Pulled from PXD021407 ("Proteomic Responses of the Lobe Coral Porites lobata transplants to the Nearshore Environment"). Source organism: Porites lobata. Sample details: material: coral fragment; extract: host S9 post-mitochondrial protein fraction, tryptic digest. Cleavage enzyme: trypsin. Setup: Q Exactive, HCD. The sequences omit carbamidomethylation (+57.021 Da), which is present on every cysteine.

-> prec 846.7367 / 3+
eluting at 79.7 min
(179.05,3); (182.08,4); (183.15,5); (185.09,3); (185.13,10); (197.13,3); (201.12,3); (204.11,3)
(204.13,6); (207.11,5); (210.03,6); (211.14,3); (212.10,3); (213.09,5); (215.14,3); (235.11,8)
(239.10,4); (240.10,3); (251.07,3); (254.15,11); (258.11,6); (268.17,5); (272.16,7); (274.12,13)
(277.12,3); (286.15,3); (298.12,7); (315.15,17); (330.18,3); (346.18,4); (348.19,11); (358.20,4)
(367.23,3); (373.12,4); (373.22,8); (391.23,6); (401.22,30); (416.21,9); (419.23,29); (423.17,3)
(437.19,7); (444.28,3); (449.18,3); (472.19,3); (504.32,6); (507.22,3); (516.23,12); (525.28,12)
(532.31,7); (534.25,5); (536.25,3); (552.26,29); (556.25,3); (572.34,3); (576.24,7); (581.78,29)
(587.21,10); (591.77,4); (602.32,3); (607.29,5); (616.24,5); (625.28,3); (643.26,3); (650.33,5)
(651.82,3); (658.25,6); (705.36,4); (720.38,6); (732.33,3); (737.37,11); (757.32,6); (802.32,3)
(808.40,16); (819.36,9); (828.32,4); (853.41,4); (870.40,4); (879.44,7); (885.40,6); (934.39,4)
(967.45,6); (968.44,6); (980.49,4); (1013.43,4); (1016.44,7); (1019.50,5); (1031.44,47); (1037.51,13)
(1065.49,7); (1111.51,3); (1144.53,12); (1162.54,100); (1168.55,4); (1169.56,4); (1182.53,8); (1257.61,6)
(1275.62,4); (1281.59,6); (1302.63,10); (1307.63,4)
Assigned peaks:
204.13	y2 +GK
416.21	y4 +PD
576.24	y5 +C
732.33	y7 +GV
819.36	y8 +S
934.39	y9 +D
1031.44	y10 +P
516.23	y10++
1144.53	y11 +L
1257.61	y12 +L
315.15	b2 +WQ
525.28	b4 +PI
737.37	b6 +PD
1182.53	b10
1281.59	b11 +V
1013.43	y10-H2O
507.22	y10-H2O++
705.36	y14-H2O++
298.12	b2-NH3
373.12	int PDC
472.19	int PDCV
587.21	int PDCVD
616.24	int PDSGVC
658.25	int PDCVDA
Assignment: WQPIPDCVDAVLLPDSGVCPDGK
How sure: 99%
Competing matches: -
Modifications: only the fixed ones
Calculated mass: 2537.1930 Da
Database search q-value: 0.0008
Order taken from the database: W1-Q2, P3-I4, P5-D6, C7-A10, G17-V18, P20-D21, G22-K23